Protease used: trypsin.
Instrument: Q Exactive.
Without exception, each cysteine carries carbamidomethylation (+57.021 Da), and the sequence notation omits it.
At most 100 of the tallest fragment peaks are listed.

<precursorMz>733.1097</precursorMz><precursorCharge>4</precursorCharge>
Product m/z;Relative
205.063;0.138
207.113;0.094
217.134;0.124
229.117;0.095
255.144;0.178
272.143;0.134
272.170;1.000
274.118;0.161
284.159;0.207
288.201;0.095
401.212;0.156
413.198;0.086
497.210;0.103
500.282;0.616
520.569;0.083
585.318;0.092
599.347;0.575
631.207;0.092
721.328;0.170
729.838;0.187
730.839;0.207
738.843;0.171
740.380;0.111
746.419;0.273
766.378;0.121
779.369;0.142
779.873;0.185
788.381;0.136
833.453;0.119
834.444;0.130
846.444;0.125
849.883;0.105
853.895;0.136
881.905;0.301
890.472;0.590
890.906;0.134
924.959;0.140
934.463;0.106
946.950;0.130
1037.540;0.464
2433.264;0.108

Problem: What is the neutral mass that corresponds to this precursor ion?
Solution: 2928.410 Da [(m/z − 1.00728) × 4].

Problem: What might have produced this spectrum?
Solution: QFHTFSNDRELTVM(+15.99)GLFGSFVVEPR - confident

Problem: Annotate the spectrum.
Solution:
y2	272.170
y4	500.282
y8	890.472
y5	599.347
y9	1037.540
b15-NH3 2+	881.905
y6	746.419
b12-H2O 2+	729.838
b13-NH3 2+	779.873
y2-NH3	255.144
b12 2+	738.843
y3	401.212
b13-H2O 2+	779.369
internal M(+15.99)G	205.063
b13 2+	788.381
b16 2+	946.950
y15 2+	834.444
y7	833.453
y24 3+	934.463
b4-NH3	497.210
internal VE	229.117
b3	413.198

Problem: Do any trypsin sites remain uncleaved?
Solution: 1 left uncut: after R9.

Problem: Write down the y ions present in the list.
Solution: y2, y3, y4, y5, y6, y7, y8, y9, y15 and y24.

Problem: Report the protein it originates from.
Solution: Plastocyanin-like domain-containing protein (NITMOv2_3660, A0A0K2GHG0), residues 279 to 303.